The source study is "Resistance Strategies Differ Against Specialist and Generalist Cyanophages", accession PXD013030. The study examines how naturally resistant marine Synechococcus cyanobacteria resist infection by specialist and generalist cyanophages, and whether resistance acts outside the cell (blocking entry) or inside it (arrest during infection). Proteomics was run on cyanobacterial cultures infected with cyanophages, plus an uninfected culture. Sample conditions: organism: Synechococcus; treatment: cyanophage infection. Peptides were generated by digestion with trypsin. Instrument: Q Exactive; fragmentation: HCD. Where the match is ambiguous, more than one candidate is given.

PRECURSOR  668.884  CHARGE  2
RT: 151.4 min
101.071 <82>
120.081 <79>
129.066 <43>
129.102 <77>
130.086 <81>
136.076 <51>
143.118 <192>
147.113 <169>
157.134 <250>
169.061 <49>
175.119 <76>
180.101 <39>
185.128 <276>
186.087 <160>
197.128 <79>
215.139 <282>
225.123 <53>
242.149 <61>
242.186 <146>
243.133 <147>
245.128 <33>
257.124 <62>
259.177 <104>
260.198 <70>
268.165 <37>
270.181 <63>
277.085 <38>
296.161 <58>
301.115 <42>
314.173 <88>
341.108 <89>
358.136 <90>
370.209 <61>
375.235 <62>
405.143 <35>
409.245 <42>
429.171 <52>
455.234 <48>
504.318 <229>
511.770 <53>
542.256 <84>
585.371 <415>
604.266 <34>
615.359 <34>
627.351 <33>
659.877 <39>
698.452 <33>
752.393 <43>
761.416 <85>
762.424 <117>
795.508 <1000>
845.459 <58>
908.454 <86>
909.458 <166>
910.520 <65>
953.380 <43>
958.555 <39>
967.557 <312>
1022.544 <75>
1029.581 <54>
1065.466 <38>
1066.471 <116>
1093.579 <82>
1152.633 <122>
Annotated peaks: 101.071 = imm(Q), 129.066 = AG internal, 157.134 = a2, 175.119 = y1, 185.128 = b2, 186.087 = GQ internal, 242.149 = b3, 257.124 = AGQ internal, 301.115 = QGD internal, 358.136 = GQGD internal, 370.209 = b4, 375.235 = y3, 542.256 = b6, 585.371 = y5, 659.877 = precursor-18^2, 698.452 = y6, 752.393 = b8, 795.508 = y7, 967.557 = y9, 1152.633 = y11
Possible identities:
* LAGQGDPLPLSLR (0.99)
Molecular formula: C59H101N17O18 | Calculated mass: 1335.7510 Da | Explained intensity: 48% | Backbone bonds with an ion: 8 of 12 | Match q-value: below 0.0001 | Measured neutral mass: 1335.753 Da | Stretches of unproven order: L1-A2, G5-D6, P9-L10, S11-L12
Likely also present: ELALM(ox)EQPFIK, charge 2, m/z 667.86; its peaks: 147.113 = y1, 243.133 = b2, 260.198 = y2, 314.173 = b3, 504.318 = y4, 761.416 = y6, 908.454 = y7